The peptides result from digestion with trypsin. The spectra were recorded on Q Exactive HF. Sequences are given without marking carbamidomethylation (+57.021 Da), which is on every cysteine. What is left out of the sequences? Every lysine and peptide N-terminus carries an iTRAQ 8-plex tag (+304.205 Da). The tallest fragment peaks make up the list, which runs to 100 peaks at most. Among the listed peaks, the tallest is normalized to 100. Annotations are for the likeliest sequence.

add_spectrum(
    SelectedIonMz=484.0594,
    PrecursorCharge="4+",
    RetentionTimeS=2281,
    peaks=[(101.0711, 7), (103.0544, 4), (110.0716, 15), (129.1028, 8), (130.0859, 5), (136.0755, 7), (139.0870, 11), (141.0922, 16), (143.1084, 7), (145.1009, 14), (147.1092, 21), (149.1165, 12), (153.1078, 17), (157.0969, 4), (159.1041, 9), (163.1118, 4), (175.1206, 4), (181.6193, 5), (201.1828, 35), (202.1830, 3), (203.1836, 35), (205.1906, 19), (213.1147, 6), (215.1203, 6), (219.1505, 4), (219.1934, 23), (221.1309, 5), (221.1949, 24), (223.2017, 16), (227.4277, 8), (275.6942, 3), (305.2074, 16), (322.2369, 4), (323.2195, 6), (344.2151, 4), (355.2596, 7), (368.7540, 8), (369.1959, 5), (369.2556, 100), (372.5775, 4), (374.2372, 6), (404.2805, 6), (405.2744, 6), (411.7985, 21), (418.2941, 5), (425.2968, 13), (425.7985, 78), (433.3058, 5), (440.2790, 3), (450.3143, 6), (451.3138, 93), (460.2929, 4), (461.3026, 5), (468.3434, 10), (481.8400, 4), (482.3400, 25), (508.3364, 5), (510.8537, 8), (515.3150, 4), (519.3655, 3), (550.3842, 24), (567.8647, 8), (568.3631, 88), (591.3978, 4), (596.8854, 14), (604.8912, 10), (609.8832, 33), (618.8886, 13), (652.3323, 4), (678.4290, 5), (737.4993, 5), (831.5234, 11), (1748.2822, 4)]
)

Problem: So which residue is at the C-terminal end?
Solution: K, lysine.

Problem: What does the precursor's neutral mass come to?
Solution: Multiplying (m/z − 1.00728) by 4 gives a neutral mass of 1932.208 Da.

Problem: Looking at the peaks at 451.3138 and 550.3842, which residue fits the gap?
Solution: Gap of 99.0704 observed, consistent with residue mass 99.0684 for valine (V).

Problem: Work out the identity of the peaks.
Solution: 275.6942 is y2++, 305.2074 is cleaved tag, 369.2556 is b1++, 425.7985 is b2++, 433.3058 is y1-H2O+, 451.3138 is y1+, 482.3400 is b3++, 510.8537 is b4++, 550.3842 is y2+, 568.3631 is b5++, 609.8832 is b6-H2O++, 618.8886 is b6++, 737.4993 is b1+

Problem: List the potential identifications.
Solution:
1) KIIGDTFVK	near certain, 99%

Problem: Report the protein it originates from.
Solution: GMP synthase (glutamine-hydrolyzing) (A0A8C2NHZ3), residues 362 to 370; it is shared, with other genes numbering 4.

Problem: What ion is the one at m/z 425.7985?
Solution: m/z 425.7985 represents b2++, namely the first 2 residues (KI), charge 2+.

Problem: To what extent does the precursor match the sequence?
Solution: Compared with the calculated m/z (484.0617), the error amounts to -4.7 ppm.